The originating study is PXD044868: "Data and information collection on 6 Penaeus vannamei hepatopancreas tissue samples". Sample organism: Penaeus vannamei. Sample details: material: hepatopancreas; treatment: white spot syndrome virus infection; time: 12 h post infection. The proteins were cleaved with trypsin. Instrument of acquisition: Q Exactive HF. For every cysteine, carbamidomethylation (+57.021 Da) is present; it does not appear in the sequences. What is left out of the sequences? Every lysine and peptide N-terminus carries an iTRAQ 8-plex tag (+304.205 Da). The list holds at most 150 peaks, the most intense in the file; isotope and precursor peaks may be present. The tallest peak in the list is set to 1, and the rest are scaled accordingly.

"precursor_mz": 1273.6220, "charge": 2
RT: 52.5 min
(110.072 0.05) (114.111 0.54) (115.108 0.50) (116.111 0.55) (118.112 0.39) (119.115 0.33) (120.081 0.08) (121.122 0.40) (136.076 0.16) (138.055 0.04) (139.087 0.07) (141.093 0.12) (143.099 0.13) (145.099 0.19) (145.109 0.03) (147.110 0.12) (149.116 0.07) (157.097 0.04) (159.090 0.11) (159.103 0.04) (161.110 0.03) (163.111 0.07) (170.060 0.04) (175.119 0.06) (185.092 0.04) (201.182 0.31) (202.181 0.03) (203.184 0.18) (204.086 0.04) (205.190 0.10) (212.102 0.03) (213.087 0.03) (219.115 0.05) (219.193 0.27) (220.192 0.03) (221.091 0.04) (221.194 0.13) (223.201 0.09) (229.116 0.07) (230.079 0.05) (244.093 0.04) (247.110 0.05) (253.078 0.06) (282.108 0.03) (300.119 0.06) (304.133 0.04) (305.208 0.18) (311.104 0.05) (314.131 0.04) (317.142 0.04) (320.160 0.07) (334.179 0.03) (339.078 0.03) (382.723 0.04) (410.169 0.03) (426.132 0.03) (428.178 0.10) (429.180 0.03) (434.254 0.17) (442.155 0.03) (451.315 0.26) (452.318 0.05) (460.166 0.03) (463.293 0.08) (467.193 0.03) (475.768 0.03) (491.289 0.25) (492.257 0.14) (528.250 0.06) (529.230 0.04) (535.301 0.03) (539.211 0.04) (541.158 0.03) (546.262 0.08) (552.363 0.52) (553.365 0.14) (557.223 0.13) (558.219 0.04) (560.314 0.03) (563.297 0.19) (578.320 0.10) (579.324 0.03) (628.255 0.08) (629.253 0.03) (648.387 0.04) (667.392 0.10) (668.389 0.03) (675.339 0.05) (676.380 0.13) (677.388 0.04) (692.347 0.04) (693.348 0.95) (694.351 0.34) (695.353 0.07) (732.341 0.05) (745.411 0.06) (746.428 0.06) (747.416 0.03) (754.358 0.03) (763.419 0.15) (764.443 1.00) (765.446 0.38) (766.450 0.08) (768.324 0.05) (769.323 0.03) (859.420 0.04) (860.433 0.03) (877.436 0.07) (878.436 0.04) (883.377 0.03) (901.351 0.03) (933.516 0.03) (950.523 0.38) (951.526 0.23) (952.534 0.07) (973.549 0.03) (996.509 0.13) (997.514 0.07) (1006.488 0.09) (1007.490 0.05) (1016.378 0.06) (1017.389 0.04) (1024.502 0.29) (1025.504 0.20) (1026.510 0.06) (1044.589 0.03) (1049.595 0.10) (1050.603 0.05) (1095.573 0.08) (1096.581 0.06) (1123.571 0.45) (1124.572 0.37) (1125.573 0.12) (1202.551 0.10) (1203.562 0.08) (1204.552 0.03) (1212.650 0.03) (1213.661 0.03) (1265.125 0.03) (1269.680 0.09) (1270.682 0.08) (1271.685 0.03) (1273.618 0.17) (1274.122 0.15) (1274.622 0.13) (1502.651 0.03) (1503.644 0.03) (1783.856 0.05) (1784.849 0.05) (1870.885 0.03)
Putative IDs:
1. EELSPLAGQDGVYEFDVMSR (90%)
Formula: C104[13C]7H172N27[15N]O38S
Calculated monoisotopic mass: 2545.2313 Da
Mass error: -0.7 ppm
Explained intensity: 28%
Precursor neutral mass: 2545.229 Da
Peak assignments: 114.111: reporter ion | 115.108: reporter ion | 116.111: reporter ion | 118.112: reporter ion | 119.115: reporter ion | 121.122: reporter ion | 136.076: imm. Y | 175.119: y1 | 434.254: b1 | 492.257: y4 | 535.301: a2 | 563.297: b2 | 648.387: a3 | 676.380: b3 | 677.388: b3 13C | 745.411: b4-H2O | 754.358: y6 | 763.419: b4 | 973.549: b6 | 1044.589: b7 | 1202.551: y10 | 1203.562: y10 13C | 1212.650: b9-NH3 | 1213.661: b9-NH3 13C | 1265.125: parent-NH3^2+ | 1273.618: parent^2+ | 1274.122: parent^2+ 13C | 1274.622: parent^2+ 13C2 | 1502.651: y13 | 1503.644: y13 13C | 1783.856: y16 | 1784.849: y16 13C | 1870.885: y17